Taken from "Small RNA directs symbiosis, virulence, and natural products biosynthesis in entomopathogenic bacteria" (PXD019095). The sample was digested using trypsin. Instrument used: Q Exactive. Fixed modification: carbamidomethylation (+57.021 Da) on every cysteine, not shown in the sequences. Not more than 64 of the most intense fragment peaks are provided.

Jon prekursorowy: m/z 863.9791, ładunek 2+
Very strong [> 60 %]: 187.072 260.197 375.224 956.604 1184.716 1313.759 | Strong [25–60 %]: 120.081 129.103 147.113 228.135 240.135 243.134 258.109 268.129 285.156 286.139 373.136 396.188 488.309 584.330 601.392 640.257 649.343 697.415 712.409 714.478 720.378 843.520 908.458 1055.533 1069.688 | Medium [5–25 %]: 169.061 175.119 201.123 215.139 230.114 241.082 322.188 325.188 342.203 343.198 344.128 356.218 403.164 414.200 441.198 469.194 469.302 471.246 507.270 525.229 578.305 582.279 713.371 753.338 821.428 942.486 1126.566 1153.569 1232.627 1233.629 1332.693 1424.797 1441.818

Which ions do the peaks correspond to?
y1 +K at 147.113, y2 +L at 260.197, y3 +N[Deamidated] at 375.224, y4 +L at 488.309, y5 +L at 601.392, y6 +I at 714.478, y7 +E at 843.520, y8 +L at 956.604, y9 +I at 1069.688, y10 +D at 1184.716, y11 +E at 1313.759, y12 +Q at 1441.818, b2 +EG at 187.072, b3 +V at 286.139, b4 +Q at 414.200, b10 at 1126.566, y1-H2O at 129.103, y12-NH3 at 1424.797, y12-H2O^2 at 712.409, b2-H2O at 169.061, b3-H2O at 268.129, b4-H2O at 396.188, b5-H2O at 525.229, b6-H2O at 640.257, b7-H2O at 753.338, int(LE-CO) at 215.139, int(VQ) at 228.135, int(QE-CO) at 230.114, int(LE) at 243.134, int(QE) at 258.109, int(GVQ) at 285.156, int(DIL) at 342.203, int(ILE) at 356.218, int(QED) at 373.136, int(ILEI) at 469.302, int(EDIL) at 471.246

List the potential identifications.
#1 EGVQEDILEILLN[Deamidated]LK 99%

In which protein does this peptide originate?
DNA-directed RNA polymerase subunit alpha (rpoA, Q7MYH5), residues 72 to 86.

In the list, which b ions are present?
b2, b3, b4 and b10.